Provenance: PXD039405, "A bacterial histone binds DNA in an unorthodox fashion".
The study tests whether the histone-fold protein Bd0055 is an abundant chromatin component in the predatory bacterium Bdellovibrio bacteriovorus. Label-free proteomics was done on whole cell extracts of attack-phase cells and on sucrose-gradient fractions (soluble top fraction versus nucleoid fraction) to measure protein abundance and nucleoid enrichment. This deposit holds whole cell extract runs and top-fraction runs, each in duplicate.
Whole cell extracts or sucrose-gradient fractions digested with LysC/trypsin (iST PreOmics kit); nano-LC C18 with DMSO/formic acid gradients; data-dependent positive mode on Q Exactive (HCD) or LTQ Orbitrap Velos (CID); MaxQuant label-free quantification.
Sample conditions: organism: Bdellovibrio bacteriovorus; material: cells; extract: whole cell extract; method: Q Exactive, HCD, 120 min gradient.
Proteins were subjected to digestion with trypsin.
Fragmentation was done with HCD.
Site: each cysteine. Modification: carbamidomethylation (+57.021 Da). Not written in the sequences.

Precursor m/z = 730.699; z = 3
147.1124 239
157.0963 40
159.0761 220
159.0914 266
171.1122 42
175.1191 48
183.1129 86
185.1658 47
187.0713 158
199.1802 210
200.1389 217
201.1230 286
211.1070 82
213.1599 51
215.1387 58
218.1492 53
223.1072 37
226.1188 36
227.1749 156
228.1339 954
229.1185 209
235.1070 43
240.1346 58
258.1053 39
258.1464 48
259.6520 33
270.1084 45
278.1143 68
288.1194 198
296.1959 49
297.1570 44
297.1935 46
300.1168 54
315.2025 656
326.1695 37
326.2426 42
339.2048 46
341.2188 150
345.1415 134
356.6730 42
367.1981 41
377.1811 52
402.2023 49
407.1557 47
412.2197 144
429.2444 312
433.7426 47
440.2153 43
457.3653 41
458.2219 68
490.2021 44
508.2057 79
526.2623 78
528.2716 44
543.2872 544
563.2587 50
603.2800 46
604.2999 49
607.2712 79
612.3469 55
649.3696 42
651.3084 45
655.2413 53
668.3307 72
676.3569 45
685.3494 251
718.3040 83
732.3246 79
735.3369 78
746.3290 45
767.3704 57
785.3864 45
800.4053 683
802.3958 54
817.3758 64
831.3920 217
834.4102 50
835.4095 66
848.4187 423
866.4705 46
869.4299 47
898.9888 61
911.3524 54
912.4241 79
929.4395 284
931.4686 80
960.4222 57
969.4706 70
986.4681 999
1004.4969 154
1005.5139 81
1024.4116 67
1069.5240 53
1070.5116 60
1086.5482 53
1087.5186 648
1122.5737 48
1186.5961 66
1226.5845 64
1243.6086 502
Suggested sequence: INITENYVGVTGEAWNNPAK
Match probability: 99%
PTMs: none
Theoretical neutral mass: 2189.0753 Da
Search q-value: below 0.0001
Precursor neutral mass: 2189.075 Da
Assigned peaks:
147.1124	y1
157.0963	internal VG
159.0761	internal TG
159.0914	immonium W
187.0713	internal GE
200.1389	a2
201.1230	y2-NH3
211.1070	b2-NH3
215.1387	internal IT
218.1492	y2
228.1339	b2
240.1346	internal GVT-H2O
258.1464	internal GVT
270.1084	internal TGE-H2O
278.1143	internal NY
288.1194	internal TGE
297.1935	y3-H2O
315.2025	y3
341.2188	b3
345.1415	internal TEN
356.6730	y6-NH3++
377.1811	internal NYV
407.1557	internal ENY
412.2197	y4-NH3
429.2444	y4
458.2219	internal NITE
508.2057	internal TENY
526.2623	y5-NH3
543.2872	y5
668.3307	b6-NH3
685.3494	b6
800.4053	y7
831.3920	b7-NH3
848.4187	b7
912.4241	y8-NH3
929.4395	y8
986.4681	y9
1004.4969	b9
1086.5482	b10-NH3
1087.5186	y10
1186.5961	y11
1226.5845	y12-NH3
1243.6086	y12